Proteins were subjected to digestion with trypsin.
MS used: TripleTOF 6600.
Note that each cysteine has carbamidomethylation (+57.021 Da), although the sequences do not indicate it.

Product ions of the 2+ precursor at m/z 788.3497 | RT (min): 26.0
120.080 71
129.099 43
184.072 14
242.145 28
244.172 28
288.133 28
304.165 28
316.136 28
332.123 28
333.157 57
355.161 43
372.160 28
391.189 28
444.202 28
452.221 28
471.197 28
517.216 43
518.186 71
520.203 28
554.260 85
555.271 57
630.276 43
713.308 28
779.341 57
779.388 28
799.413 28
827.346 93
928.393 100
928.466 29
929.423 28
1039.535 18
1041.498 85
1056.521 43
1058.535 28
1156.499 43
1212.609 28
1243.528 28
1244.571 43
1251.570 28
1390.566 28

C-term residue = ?
Arginine, written R.

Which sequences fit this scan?
QGFSDLTGTDYSER - 99%

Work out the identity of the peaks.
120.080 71 Imm-F
129.099 43 none
184.072 14 none
242.145 28 none
244.172 28 none
288.133 28 none
304.165 28 y2
316.136 28 none
332.123 28 none
333.157 57 b3
355.161 43 none
372.160 28 none
391.189 28 y3
444.202 28 none
452.221 28 none
471.197 28 none
517.216 43 none
518.186 71 b5-NH3
520.203 28 none
554.260 85 y4
555.271 57 none
630.276 43 b6-H2O
713.308 28 none
779.341 57 precursor-H2O^2
779.388 28 none
799.413 28 none
827.346 93 y7
928.393 100 y8
928.466 29 none
929.423 28 none
1039.535 18 none
1041.498 85 y9
1056.521 43 none
1058.535 28 none
1156.499 43 y10
1212.609 28 none
1243.528 28 y11
1244.571 43 none
1251.570 28 none
1390.566 28 none

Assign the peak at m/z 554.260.
Ion: y4. m/z: 554.260. Corresponds to the last 4 residues (YSER), charge 1+.

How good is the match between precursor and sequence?
Expected m/z 788.3497; deviation 0.0 ppm.

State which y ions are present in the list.
y2, y3, y4, y7, y8, y9, y10 and y11.

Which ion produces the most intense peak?
What appears at m/z 928.393 is y8, namely the last 8 residues (TGTDYSER), charge 1+.